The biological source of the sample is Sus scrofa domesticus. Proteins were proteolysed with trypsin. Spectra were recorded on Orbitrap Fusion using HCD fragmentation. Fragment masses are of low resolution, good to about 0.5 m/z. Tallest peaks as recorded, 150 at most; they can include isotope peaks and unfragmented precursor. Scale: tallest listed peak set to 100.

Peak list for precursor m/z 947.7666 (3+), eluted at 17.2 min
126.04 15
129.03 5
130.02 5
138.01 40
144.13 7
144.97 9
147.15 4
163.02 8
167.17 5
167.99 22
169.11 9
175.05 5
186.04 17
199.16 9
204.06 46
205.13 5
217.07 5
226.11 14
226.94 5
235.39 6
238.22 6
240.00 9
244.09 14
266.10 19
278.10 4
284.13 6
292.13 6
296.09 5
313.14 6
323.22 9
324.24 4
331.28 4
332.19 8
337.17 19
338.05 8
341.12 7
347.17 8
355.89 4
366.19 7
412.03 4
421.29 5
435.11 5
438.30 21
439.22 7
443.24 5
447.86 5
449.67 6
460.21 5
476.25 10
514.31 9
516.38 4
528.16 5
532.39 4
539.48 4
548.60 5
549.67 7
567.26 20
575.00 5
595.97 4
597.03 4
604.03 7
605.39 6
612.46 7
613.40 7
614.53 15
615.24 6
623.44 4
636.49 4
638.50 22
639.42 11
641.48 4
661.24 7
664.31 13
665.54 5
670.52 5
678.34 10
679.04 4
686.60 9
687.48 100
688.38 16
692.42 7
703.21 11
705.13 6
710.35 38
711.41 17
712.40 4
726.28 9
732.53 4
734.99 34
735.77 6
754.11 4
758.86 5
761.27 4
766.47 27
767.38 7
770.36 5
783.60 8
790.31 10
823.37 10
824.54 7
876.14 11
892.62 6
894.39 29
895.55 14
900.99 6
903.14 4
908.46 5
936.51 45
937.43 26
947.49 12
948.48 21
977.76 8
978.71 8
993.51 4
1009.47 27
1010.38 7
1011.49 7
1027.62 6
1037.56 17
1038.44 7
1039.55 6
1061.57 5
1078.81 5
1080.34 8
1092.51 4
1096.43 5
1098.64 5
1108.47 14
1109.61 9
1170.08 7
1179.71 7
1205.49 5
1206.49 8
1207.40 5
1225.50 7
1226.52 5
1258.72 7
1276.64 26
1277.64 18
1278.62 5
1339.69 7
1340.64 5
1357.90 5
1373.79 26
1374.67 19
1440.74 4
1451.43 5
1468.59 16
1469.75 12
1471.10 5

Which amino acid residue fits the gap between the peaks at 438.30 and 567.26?
The interval measures 128.96 and matches glutamate (E), residue mass 129.04.

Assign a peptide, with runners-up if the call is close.
PPAATEAQGADSENEPPAATPEPHEAEK, probability 99%

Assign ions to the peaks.
147.15 is y1+ | 167.17 is a2+ | 238.22 is a3+ | 266.10 is b3+ | 337.17 is b4+ | 347.17 is y3+ | 438.30 is b5+ | 439.22 is b5+ iso1 | 476.25 is y4+ | 567.26 is b6+ | 613.40 is y5+ | 687.48 is y13++ | 710.35 is y6+ | 711.41 is y6+ iso1 | 734.99 is b15++ | 766.47 is b8+ | 767.38 is b8+ iso1 | 823.37 is b9+ | 824.54 is b9+ iso1 | 894.39 is b10+ | 895.55 is b10+ iso1 | 936.51 is y8+ | 937.43 is y8+ iso1 | 1009.47 is b11+ | 1010.38 is b11+ iso1 | 1037.56 is y9+ | 1096.43 is b12+ | 1108.47 is y10+ | 1109.61 is y10+ iso1 | 1225.50 is b13+ | 1226.52 is b13+ iso1 | 1276.64 is y12+ | 1277.64 is y12+ iso1 | 1373.79 is y13+ | 1374.67 is y13+ iso1 | 1468.59 is b15+ | 1469.75 is b15+ iso1